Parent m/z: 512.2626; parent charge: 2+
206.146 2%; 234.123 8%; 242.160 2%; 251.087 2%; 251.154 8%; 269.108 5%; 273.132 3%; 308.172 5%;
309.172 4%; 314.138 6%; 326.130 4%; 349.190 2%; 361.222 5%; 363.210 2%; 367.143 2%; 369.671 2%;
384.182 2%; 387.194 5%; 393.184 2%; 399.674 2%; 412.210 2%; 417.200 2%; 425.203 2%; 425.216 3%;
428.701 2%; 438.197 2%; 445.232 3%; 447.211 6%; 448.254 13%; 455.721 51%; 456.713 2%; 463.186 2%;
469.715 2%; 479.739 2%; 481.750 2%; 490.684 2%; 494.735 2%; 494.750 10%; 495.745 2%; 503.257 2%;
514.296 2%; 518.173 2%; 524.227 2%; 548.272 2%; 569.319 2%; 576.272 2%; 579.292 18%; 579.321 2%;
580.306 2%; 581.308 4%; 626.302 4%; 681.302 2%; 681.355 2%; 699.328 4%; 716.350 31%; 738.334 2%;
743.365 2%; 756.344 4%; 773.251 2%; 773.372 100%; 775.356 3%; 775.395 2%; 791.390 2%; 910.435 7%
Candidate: IHGHMSSVR [99%]
Mods: none; Formula: C42H70N16O12S; Precursor error: +2.6 ppm; Bond coverage: 7 of 8; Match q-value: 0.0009; Measured neutral mass: 1022.511 Da; Stretches of unproven order: S7-V8
Labelled peaks:
361.222 → y3
448.254 → y4
579.292 → y5
716.350 → y6
773.372 → y7
387.194 → y7 2+
910.435 → y8
455.721 → y8 2+
251.154 → b2
308.172 → b3
445.232 → b4
576.272 → b5
425.203 → b8 2+
699.328 → y6-NH3
756.344 → y7-NH3
447.211 → y8-NH3 2+
503.257 → prec-H2O 2+
269.108 → int. HM
326.130 → int. GHM
463.186 → int. HGHM

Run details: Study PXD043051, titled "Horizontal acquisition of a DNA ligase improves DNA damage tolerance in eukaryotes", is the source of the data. The material is from Adineta vaga. The sample: material: whole animal soluble protein extract. Proteolysis was carried out with trypsin. Instrument = timsTOF Pro.